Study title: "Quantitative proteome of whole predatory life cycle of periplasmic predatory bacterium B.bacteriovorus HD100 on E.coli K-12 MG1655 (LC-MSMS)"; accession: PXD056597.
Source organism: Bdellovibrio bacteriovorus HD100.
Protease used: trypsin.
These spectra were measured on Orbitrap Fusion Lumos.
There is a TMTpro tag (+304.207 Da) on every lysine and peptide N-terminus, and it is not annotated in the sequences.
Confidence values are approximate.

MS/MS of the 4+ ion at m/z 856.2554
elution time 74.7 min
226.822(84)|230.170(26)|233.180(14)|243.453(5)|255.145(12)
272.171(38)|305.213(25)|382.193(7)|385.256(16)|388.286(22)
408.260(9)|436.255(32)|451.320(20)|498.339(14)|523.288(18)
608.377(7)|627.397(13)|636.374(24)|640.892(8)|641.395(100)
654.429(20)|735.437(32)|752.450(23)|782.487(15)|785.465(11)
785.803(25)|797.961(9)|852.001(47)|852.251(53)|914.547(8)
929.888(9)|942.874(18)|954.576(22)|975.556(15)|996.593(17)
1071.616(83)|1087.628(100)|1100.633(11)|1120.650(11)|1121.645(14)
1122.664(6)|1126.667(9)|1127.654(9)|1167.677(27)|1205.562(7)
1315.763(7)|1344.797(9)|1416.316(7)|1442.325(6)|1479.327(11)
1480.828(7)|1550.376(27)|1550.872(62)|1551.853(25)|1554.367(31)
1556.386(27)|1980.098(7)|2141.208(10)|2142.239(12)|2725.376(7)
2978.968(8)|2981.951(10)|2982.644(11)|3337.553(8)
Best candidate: MSLVNKPSEDIKVNATQGVIIPR (confident, 99%)
Chemical formula: C133[13C]21H264N34[15N]6O43S | Monoisotopic mass: 3420.9948 Da | Mass error: -0.7 ppm | Explained intensity: 44% | Bonds covered: 14 of 22 | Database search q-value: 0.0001 | Species: Bdellovibrio bacteriovorus | Neutral mass: 3420.992 Da
Fragment assignments: 272.171 is y2 +PR | 385.256 is y3 +I | 498.339 is y4 +I | 654.429 is y6 +GV | 782.487 is y7 +Q | 954.576 is y9 +AT | 1167.677 is y11 +VN | 914.547 is y14++ +DIK | 2141.208 is y17 +PSE | 436.255 is b1 +M | 523.288 is b2 +S | 636.374 is b3 +L | 735.437 is b4 +V | 641.395 is b6++ +NK | 797.961 is b9++ +PSE | 752.450 is b12+++ +DIK | 785.465 is b13+++ +V | 975.556 is b19+++ | 255.145 is y2-NH3 | 408.260 is a1 | 608.377 is a3 | 852.001 is prec-NH3++++ | 305.213 is intact tag | 785.803 is b13+++ isotope | 852.251 is prec-NH3++++ isotope